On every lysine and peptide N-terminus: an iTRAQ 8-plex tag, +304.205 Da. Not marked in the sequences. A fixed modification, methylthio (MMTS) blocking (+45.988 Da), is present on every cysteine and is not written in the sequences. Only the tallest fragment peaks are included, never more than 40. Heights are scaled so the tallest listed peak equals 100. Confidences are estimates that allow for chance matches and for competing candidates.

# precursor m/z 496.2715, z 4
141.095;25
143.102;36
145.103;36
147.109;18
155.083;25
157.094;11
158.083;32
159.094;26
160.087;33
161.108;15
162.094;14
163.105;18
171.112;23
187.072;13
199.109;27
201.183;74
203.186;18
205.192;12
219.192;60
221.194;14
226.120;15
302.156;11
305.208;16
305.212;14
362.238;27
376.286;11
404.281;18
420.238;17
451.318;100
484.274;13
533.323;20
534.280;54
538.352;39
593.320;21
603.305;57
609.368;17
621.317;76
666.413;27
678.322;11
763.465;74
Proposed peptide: GGDSIGETPTPGASK
Match confidence: near certain, 99%
Modified residues: only the fixed ones
Theoretical neutral mass: 1981.0578 Da
Precursor mass error: -0.4 ppm
Share of listed intensity explained: 43%
Protein: Splicing factor 3B subunit 1 (SF3B1, O75533)
Protein positions: 319-333
Species: Homo sapiens
Annotation:
ion	m/z
y1	451.32
y2	538.35
y4	666.41
y5	763.47
b1	362.24
b3	534.28
b4	621.32
b4-H2O	603.31
a4	593.32
int PGA	226.12
cleaved tag	305.21

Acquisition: The sample is from Homo sapiens. Experimental condition: strain: Calu-3; material: cells. The proteins had been digested by trypsin. The mass spectrometer used for acquisition was TripleTOF 5600.